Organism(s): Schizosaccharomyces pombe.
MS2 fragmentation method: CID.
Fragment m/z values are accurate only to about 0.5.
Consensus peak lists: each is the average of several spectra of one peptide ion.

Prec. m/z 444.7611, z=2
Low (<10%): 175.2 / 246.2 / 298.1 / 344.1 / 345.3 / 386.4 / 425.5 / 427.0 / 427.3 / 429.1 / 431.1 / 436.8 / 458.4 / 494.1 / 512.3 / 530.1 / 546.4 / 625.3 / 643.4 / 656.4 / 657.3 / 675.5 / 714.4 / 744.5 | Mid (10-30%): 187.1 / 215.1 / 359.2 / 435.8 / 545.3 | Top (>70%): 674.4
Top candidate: TIESVLAR
Match confidence: 0.99
PTMs: none; Molecular formula: C38H69N11O13; Monoisotopic mass: 887.5076 Da; Backbone bonds with an ion: 6 of 7; Protein match: Synaptobrevin homolog ykt6 (ykt6, O60073); Position in protein: 155-162; Organism: Schizosaccharomyces pombe; Stretches of unproven order: T1-I2
Peak assignments:
y(2) +AR	246.2
y(3) +L	359.2
y(4) +V	458.4
y(5) +S	545.3
y(6) +E	674.4
b(2) +TI	215.1
b(3) +E	344.1
b(4) +S	431.1
b(5) +V	530.1
b(6) +L	643.4
b(7) +A	714.4
y(6)-H2O	656.4
b(5)-H2O	512.3
a(2)	187.1
p-H2O++	435.8
y(5) isotope	546.4
y(6) isotope	675.5